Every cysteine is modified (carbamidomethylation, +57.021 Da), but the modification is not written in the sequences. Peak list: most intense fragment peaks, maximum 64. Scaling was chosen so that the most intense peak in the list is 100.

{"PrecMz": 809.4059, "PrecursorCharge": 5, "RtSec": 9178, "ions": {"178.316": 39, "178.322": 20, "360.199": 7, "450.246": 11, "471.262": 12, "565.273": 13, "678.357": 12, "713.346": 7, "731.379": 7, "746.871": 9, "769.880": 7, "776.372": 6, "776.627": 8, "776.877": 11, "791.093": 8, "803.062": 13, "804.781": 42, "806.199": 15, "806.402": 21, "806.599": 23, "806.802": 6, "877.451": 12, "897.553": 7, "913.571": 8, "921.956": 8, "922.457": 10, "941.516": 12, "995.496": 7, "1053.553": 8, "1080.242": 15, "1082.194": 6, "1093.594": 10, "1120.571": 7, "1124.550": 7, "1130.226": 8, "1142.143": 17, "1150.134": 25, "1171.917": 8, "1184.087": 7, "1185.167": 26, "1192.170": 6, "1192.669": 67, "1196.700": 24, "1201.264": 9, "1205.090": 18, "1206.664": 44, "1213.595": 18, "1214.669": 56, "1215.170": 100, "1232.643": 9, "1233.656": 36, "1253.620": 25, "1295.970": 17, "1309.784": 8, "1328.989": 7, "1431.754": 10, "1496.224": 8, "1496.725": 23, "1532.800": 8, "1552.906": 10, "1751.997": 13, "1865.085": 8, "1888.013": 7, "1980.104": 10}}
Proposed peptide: FAAHSAVVDMQHLNSLTEANPLVMSFYQPLGQVSGQR - probable, 90%
Modifications: none | Chemical formula: C178H276N50O54S2 | Theoretical neutral mass: 4041.9829 Da | Backbone bonds with an ion: 9 of 36 | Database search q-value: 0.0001 | Order not shown by the fragments: F1-S5, A6-V8, D9-N14, S15-F26, P29-L30, G31-S34, G35-Q36
Ion assignments: {"y3": 360.199, "y9 2+": 471.262, "y7": 731.379, "c14 2+": 769.880, "y9": 941.516, "z10": 1053.553, "z29 3+": 1082.194, "z32 3+": 1171.917, "y11": 1232.643, "z23 2+": 1253.620, "c36 3+": 1295.970, "c27 2+": 1496.224, "c27 2+ M+1": 1496.725}

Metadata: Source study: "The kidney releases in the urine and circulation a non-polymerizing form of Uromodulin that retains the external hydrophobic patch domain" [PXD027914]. The sample: organism: Homo sapiens; method: Orbitrap Fusion Lumos, trypsin digest, EThcD. enzyme=trypsin. Fragmentation was carried out by EThcD.